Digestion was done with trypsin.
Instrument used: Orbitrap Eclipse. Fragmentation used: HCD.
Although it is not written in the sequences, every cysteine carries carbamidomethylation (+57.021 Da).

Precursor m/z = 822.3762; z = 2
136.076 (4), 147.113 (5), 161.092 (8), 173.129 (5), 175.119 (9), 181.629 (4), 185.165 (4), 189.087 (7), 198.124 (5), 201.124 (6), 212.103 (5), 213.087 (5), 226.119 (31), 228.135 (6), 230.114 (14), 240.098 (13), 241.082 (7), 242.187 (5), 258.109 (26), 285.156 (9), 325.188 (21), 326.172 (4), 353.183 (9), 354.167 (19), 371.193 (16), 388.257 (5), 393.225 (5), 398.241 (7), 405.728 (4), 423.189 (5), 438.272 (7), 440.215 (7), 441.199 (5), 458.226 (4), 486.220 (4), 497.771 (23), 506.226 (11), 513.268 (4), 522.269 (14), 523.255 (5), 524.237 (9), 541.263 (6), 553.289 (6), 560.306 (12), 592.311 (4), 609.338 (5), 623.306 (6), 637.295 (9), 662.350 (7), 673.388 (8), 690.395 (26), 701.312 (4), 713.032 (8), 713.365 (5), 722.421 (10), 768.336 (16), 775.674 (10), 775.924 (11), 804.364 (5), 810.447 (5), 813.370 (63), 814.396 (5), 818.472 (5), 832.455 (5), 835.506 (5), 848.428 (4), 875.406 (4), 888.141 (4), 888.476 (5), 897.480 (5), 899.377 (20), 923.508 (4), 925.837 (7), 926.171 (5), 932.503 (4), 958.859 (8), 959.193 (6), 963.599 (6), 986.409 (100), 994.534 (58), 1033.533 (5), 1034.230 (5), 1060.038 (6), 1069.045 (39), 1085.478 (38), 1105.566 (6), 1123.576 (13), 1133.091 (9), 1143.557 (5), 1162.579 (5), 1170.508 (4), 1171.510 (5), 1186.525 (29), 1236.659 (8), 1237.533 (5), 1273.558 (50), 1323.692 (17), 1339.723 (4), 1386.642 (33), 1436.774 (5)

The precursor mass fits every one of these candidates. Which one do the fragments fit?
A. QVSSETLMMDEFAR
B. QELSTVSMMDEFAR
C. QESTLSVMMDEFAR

(B)

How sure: very high, 99%
Peak assignments: 175.119 [y1+ +R], 393.225 [y3+ +FA], 522.269 [y4+ +E], 637.295 [y5+ +D], 768.336 [y6+ +M], 899.377 [y7+ +M], 986.409 [y8+ +S], 1085.478 [y9+ +V], 1186.525 [y10+ +T], 1273.558 [y11+ +S], 1386.642 [y12+ +L], 258.109 [b2+ +QE], 371.193 [b3+ +L], 458.226 [b4+ +S], 240.098 [b2-H2O+], 241.082 [b2-NH3+], 353.183 [b3-H2O+], 354.167 [b3-NH3+], 440.215 [b4-H2O+], 441.199 [b4-NH3+], 541.263 [b5-H2O+], 230.114 [a2+], 813.370 [precursor-H2O++], 173.129 [int(LS-CO)], 201.124 [int(LS)]
Probable second peptide in the scan: TSPQVLGNILKPGTTESGALSLEPSHIGDLQK, charge 4, m/z 822.69; its peaks: 147.113 [y1+], 189.087 [b2+], 388.257 [y3+], 513.268 [b5+], 560.306 [y5+], 673.388 [y6+], 810.447 [y7+], 897.480 [y8+], 994.534 [y9+], 1123.576 [y10+], 1236.659 [y11+], 1323.692 [y12+], 1436.774 [y13+]